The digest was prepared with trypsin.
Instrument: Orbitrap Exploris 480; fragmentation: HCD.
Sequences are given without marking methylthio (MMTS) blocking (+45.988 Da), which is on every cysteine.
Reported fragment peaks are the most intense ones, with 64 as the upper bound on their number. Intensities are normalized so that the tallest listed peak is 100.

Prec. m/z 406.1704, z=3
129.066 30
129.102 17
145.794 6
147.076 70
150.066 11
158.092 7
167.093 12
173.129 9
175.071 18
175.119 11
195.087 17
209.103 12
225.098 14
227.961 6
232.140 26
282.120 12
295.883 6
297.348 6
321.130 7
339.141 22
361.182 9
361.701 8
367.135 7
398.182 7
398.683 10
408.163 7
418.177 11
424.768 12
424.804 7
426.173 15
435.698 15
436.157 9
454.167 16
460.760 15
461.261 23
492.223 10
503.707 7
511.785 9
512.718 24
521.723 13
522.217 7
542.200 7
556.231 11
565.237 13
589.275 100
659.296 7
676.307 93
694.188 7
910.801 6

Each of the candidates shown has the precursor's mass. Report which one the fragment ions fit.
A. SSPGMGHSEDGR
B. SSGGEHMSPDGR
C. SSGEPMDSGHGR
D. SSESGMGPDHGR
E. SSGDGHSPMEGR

Option: E; peptide: SSGDGHSPMEGR. The number of matched b and y ions is 6 for A, 5 for B, 5 for C, 5 for D and 10 for E.

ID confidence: 0.99
Interpreted peaks: 147.076 a(2), 158.092 y(1)-17, 167.093 GH-28 internal, 175.071 b(2), 175.119 y(1), 195.087 GH internal, 225.098 HS internal, 232.140 y(2), 282.120 GHS internal, 361.182 y(3), 367.135 GDGH internal, 398.182 y(7)-18^2, 435.698 y(8)^2, 492.223 y(4), 512.718 y(10)-18^2, 521.723 y(10)^2, 556.231 y(11)-18^2, 565.237 y(11)^2, 589.275 y(5), 676.307 y(6)